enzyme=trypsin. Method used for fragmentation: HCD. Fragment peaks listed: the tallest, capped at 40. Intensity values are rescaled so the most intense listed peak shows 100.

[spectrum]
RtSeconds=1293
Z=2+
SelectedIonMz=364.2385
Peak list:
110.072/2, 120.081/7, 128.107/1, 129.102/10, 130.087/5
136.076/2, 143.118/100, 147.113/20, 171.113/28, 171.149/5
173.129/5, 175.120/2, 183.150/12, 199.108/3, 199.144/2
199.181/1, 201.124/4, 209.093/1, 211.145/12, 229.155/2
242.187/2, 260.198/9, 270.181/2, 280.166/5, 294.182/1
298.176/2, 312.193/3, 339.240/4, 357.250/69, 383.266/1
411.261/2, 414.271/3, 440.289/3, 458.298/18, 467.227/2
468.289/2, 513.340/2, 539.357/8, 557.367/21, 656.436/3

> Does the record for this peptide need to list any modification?
Negative.

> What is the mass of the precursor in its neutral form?
First m/z − 1.00728, then × 2: 726.462 Da.

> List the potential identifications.
AVVTPLK
Chance of being right: 0.99

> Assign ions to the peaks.
m/z 129.102: y1-H2O
m/z 130.087: y1-NH3
m/z 143.118: a2
m/z 147.113: y1
m/z 171.113: b2
m/z 171.149: int(VV-CO)
m/z 173.129: int(VT-CO)
m/z 183.150: int(PL-CO)
m/z 199.108: int(TP)
m/z 199.144: int(VV)
m/z 201.124: int(VT)
m/z 211.145: int(PL)
m/z 242.187: a3
m/z 260.198: y2
m/z 270.181: b3
m/z 280.166: int(VTP-H2O)
m/z 294.182: int(TPL-H2O)
m/z 298.176: int(VTP)
m/z 312.193: int(TPL)
m/z 339.240: y3-H2O
m/z 357.250: y3
m/z 411.261: int(VTPL)
m/z 440.289: y4-H2O
m/z 458.298: y4
m/z 539.357: y5-H2O
m/z 557.367: y5
m/z 656.436: y6

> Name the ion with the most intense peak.
It is a2 at m/z 143.118: the first 2 residues (AV), charge 1+, minus CO.